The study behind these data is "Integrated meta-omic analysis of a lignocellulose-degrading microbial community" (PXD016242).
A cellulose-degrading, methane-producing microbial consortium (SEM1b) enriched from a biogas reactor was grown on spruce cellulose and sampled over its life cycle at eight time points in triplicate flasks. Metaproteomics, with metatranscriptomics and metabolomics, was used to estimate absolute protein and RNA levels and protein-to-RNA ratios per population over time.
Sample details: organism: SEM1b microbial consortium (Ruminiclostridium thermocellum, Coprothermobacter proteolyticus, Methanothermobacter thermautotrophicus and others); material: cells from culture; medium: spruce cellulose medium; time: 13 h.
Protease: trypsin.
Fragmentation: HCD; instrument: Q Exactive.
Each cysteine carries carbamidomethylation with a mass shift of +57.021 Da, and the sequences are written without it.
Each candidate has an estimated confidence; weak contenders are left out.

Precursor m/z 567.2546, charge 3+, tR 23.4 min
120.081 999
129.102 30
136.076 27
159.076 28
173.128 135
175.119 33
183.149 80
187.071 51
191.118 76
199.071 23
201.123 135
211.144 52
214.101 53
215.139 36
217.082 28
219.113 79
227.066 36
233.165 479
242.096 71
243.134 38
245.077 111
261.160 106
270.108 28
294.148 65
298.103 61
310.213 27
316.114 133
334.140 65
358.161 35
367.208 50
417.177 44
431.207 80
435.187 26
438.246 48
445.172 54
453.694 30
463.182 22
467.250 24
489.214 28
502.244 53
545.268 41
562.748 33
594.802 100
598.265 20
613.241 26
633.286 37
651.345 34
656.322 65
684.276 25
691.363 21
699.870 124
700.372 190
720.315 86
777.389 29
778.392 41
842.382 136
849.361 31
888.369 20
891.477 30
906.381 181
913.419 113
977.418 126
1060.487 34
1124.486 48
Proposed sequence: FLEDAFAGESMAHM(+15.99)K
Confidence: 99%
Other possibilities: none
PTMs: oxidation on M14
Molecular formula: C74H110N18O24S2
Calculated mass: 1698.7382 Da
Precursor mass error: +2.2 ppm
Cleavages seen: 11 of 14
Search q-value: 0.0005
Source protein: Chain A, Rubrerythrin From Pyrococcus Furiosus (COPRO5265_0476, B5Y7T8)
Residues: 8-22
Observed mass: 1698.742 Da
Labelled peaks: 120.081 imm(F), 129.102 y1-H2O, 159.076 internal DA-CO, 187.071 internal DA, 191.118 internal AF-CO, 199.071 internal ES-H2O, 215.139 internal LE-CO, 217.082 internal ES, 219.113 internal AF, 227.066 internal ED-H2O, 233.165 a2, 243.134 internal LE, 245.077 internal ED, 261.160 b2, 294.148 y2, 298.103 internal EDA-H2O, 316.114 internal EDA, 334.140 internal DAF, 358.161 internal LED, 367.208 y3-CH4SO, 431.207 y3, 438.246 y4-CH4SO, 453.694 y8++, 463.182 internal EDAF, 489.214 y9++, 502.244 y4, 562.748 y10++, 598.265 y11++, 633.286 y5, 656.322 y6-CH4SO, 720.315 y6, 842.382 y8-CH4SO, 849.361 y7, 888.369 y8-H2O, 906.381 y8, 913.419 y9-CH4SO, 977.418 y9, 1060.487 y10-CH4SO, 1124.486 y10